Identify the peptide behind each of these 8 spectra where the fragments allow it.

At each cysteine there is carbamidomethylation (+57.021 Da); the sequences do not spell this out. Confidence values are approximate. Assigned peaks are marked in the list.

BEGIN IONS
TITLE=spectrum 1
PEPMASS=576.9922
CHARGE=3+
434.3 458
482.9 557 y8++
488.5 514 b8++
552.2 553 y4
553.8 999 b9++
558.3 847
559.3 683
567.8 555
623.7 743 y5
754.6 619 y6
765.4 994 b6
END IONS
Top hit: KWHLSLPIMATLYR (prob. 90%)
Modified residues: none; Intensity explained: 66%

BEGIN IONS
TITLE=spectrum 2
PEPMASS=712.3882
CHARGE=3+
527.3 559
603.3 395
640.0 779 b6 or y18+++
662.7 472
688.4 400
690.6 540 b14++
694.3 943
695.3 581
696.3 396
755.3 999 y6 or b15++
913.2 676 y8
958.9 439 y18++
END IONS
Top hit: FAPPKVPGVDDVTGEPLIQR (prob. 80%)

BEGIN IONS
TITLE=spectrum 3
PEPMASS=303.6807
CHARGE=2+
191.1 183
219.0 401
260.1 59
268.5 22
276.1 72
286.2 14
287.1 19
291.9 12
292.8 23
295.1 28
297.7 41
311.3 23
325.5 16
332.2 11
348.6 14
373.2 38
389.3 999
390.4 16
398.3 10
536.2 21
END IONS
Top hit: no confident match

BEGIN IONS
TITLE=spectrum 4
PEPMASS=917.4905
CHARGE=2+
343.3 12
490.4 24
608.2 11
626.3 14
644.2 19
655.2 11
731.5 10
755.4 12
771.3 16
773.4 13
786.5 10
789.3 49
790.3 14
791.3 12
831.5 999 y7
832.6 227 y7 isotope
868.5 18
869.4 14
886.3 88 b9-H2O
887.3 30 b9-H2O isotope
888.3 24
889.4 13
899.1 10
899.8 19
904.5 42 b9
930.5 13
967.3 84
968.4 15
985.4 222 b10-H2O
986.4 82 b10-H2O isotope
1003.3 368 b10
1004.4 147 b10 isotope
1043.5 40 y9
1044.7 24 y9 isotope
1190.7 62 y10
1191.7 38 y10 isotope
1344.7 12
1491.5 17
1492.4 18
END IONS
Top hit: VDGGTTLFLVPPSDFLR (prob. 90%)
Modified residues: none; Intensity explained: 83%

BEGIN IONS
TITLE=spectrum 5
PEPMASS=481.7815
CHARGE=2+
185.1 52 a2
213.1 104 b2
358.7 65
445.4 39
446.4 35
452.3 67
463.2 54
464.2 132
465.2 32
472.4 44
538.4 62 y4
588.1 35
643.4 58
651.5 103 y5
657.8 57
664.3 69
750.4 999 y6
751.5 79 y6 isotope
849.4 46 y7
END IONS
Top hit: LVVLDFEK (prob. 85%)
Modified residues: none; Intensity explained: 68%

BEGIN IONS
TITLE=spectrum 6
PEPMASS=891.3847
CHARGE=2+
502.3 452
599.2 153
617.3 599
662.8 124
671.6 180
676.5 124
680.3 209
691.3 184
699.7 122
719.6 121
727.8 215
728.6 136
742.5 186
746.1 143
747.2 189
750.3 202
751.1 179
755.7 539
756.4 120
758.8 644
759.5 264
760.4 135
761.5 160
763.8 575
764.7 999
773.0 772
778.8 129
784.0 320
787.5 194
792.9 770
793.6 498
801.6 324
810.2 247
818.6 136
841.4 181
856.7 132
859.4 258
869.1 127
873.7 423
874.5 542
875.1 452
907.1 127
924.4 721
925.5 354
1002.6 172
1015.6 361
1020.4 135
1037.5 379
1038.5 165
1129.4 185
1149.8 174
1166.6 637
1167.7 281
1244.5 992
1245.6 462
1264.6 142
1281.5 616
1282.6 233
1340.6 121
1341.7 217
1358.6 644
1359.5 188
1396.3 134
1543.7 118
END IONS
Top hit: none found

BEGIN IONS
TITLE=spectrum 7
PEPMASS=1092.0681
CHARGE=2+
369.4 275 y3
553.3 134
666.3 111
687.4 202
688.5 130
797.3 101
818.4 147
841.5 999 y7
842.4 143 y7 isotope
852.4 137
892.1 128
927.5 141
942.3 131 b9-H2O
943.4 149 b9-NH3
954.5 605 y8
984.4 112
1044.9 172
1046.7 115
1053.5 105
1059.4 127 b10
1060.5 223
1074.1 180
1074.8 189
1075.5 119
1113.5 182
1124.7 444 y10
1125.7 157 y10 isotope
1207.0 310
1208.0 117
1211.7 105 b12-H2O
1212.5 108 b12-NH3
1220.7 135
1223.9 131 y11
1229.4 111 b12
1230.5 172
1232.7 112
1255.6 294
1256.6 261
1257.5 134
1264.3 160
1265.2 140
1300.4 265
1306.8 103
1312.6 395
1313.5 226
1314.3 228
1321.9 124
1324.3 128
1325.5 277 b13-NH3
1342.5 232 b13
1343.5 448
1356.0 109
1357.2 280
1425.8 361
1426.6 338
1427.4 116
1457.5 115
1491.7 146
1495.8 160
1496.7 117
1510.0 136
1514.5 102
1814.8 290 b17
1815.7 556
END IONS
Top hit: ESAGGPWQFVGLLPLFDPPR (prob. 90%)
Modified residues: none; Intensity explained: 32%

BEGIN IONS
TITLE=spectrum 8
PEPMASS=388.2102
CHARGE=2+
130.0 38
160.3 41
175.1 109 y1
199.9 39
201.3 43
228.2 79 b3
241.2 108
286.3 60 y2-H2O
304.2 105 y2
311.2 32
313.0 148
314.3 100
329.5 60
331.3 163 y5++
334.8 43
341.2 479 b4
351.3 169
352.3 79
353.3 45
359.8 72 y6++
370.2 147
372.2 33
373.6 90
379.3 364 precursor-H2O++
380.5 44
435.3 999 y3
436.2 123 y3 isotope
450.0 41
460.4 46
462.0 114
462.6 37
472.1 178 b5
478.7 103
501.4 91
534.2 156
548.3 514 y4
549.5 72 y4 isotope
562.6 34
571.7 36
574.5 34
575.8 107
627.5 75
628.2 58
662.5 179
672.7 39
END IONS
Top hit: GGLLMER (prob. 95%)
Modified residues: none; Intensity explained: 58%

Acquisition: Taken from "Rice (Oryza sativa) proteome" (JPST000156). The sample was sourced from Oryza sativa. Protease used: trypsin. For these measurements the instrument was LTQ Orbitrap. Low-resolution MS/MS; allow 0.5 m/z on fragment masses.